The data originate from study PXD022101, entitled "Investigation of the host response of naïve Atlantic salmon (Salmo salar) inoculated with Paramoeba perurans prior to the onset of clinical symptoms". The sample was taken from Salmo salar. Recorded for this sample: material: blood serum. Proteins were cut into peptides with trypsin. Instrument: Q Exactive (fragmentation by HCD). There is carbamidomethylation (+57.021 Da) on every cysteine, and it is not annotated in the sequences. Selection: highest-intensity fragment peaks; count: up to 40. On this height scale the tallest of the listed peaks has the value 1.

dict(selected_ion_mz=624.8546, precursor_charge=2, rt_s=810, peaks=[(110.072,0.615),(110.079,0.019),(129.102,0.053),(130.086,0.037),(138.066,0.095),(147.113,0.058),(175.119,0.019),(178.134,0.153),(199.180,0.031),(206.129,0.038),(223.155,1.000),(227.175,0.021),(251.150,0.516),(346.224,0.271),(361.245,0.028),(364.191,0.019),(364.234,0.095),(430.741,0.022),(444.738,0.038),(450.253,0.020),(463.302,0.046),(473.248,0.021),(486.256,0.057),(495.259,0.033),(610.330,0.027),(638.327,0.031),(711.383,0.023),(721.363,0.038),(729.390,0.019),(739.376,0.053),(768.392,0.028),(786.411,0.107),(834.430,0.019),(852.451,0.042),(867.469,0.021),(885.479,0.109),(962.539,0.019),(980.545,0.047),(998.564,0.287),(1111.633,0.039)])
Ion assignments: 147.113 (y1 +K) | 361.245 (y3 +TL) | 729.390 (y7) | 786.411 (y8 +G) | 885.479 (y9 +V) | 998.564 (y10 +L) | 251.150 (b2 +HI) | 364.234 (b3 +L) | 463.302 (b4 +V) | 444.738 (b9^2) | 495.259 (b10^2 +T) | 129.102 (y1-H2O) | 130.086 (y1-NH3) | 711.383 (y7-H2O) | 867.469 (y9-H2O) | 980.545 (y10-H2O) | 346.224 (b3-H2O) | 486.256 (b10-H2O^2) | 223.155 (a2) | 199.180 (int(IL-CO)) | 227.175 (int(IL)) | 110.072 (H immonium)
Ranking:
* HILVGSGSHTLK	secure, 99%
Chemical formula: C55H93N17O16
Mass error: -3.2 ppm
Explained intensity: 83%
Cleavages seen: 7 of 11
Species: Salmo salar
Neutral mass: 1247.695 Da
Stretches of unproven order: H1-I2, S6-H9